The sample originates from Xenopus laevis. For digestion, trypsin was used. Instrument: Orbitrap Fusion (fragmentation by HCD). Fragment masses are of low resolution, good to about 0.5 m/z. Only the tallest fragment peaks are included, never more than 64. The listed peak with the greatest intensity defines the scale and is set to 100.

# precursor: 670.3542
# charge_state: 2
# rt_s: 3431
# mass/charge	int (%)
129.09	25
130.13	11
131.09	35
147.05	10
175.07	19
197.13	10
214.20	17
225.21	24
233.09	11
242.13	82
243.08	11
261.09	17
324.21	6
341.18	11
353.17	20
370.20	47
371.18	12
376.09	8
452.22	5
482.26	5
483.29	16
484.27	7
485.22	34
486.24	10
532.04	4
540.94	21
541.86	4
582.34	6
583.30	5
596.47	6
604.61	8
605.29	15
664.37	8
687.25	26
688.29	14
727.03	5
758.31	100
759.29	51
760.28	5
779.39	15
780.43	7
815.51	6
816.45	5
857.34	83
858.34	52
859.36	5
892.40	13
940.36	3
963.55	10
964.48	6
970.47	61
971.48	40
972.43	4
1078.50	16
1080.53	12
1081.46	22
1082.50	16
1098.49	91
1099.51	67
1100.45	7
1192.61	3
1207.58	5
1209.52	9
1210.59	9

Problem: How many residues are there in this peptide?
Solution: Residues: 11.

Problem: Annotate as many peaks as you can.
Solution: 175.07 = y1; 214.20 = a2; 225.21 = b2-NH3; 242.13 = b2; 353.17 = b3-NH3; 370.20 = b3; 371.18 = b3 13C; 483.29 = b4; 484.27 = b4 13C; 485.22 = y3; 486.24 = y3 13C; 540.94 = y9-H2O++; 582.34 = b5; 687.25 = y5; 688.29 = y5 13C; 758.31 = y6; 759.29 = y6 13C; 857.34 = y7; 858.34 = y7 13C; 970.47 = y8; 971.48 = y8 13C; 1080.53 = y9-H2O; 1081.46 = y9-NH3; 1082.50 = y9-NH3 13C; 1098.49 = y9; 1099.51 = y9 13C; 1209.52 = y10-NH3

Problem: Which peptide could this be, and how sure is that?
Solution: LQQLVASDYFR (99%)

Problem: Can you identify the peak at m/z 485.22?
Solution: m/z 485.22 = y3; the last 3 residues (YFR), charge 1+.

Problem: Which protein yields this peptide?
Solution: ERO1-like protein alpha (ero1a, Q6DD71), residues 61 to 71; the same sequence is also encoded elsewhere (other genes: 1).